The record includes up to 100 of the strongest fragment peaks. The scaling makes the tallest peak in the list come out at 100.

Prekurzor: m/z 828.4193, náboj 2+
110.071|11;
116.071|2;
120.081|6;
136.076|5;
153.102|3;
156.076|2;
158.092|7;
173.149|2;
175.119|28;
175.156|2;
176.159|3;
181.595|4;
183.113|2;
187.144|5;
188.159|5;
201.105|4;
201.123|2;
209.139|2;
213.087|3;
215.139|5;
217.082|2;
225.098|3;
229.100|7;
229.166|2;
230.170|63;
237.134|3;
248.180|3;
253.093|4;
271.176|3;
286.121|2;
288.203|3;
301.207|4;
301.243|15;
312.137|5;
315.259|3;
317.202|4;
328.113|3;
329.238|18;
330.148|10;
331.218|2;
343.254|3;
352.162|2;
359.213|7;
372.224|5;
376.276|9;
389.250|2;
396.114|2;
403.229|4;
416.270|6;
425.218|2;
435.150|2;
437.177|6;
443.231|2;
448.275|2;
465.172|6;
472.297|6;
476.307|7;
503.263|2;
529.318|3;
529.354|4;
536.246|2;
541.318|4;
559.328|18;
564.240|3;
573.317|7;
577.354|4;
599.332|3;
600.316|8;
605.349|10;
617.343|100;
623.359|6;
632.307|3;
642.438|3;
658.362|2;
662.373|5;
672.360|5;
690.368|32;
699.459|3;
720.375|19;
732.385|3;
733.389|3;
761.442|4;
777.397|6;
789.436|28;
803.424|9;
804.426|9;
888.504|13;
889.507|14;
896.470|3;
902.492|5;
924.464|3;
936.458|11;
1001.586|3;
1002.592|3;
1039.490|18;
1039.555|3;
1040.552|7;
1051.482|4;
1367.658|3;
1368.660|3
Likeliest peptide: (+229.16)-VFEN(+0.98)GFDPMTLR
Certainty: 0.99
Modifications: a TMT 6/10/11-plex tag on the N-terminus and deamidation on N4
Chemical formula: C72[13C]4H115N16[15N]O22S
Calculated monoisotopic mass: 1654.8228 Da
Protein match: Elastase, neutrophil expressed (ELANE, A0A8D1C199)
Residues: 104-115
Organism: Sus scrofa
Order not shown by the fragments: P8-M9
Labelled peaks:
- imm. F, 120.081
- y1-NH3, 158.092
- y1, 175.119
- tag ion, 230.170
- y2-NH3, 271.176
- y2, 288.203
- a1, 301.243
- int PMT-H2O, 312.137
- b1, 329.238
- int PMT, 330.148
- y3-NH3, 372.224
- y3, 389.250
- int N(+0.98)GFD, 435.150
- int PMTL, 443.231
- b2, 476.307
- y4-NH3, 503.263
- a3, 577.354
- y5-H2O, 599.332
- y5-NH3, 600.316
- b3, 605.349
- y5, 617.343
- b4, 720.375
- b5, 777.397
- a6, 896.470
- b6, 924.464
- y8, 936.458
- b7, 1039.490
- y9, 1051.482

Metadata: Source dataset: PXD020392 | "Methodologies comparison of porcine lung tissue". Source species: Sus scrofa domesticus. Sample conditions: material: lung tissue; tmt mix: control and hydrogen sulfide inhalation lung samples; fraction: fraction 4. Peptides were produced with trypsin as the protease. Instrument: Orbitrap Fusion Lumos; fragmentation: HCD.